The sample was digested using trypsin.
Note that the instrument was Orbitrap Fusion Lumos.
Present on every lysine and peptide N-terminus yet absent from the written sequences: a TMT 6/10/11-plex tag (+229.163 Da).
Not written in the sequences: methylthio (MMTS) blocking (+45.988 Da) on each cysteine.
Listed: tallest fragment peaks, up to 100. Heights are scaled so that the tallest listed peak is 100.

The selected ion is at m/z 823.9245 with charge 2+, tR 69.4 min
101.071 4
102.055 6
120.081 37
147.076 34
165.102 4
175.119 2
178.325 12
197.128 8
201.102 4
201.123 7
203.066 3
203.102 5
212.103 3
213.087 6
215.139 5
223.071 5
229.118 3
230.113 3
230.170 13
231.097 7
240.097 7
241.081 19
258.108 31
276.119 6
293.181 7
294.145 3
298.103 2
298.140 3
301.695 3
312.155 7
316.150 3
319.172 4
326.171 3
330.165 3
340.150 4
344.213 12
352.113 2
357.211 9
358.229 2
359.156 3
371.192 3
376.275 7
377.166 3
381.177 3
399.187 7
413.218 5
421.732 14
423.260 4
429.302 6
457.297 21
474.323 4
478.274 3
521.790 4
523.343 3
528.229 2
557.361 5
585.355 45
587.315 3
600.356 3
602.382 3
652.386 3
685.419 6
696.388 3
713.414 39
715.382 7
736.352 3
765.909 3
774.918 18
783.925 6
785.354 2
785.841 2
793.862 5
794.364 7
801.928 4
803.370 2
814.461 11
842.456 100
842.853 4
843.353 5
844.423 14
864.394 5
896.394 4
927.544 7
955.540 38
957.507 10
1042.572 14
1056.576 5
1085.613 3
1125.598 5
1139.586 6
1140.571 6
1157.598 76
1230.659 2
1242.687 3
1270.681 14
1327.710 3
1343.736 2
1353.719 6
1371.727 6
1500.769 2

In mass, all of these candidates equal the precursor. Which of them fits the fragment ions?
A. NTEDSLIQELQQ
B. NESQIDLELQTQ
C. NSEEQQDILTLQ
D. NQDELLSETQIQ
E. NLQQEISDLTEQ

Choice E, NLQQEISDLTEQ.

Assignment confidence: 99%
Interpreted peaks: 101.071 is Imm-Q, 102.055 is Imm-E, 147.076 is y1, 197.128 is int LT-H2O, 201.123 is int IS, 203.066 is int SD, 203.102 is int TE-CO, 213.087 is int TE-H2O, 215.139 is int LT, 229.118 is int DL, 230.170 is whole tag, 231.097 is int TE, 258.108 is y2-H2O, 276.119 is y2, 298.140 is int ISD-H2O, 312.155 is int EIS-H2O, 316.150 is int ISD, 330.165 is int EIS, 344.213 is b1, 359.156 is y3-H2O, 371.192 is int QEI, 377.166 is y3, 429.302 is a2, 457.297 is b2, 557.361 is a3, 585.355 is b3, 685.419 is a4, 696.388 is b4-NH3, 713.414 is b4, 814.461 is a5, 842.456 is b5, 927.544 is a6, 955.540 is b6, 1042.572 is b7, 1139.586 is b8-H2O, 1140.571 is b8-NH3, 1157.598 is b8, 1242.687 is a9, 1270.681 is b9, 1343.736 is a10, 1353.719 is b10-H2O, 1371.727 is b10, 1500.769 is b11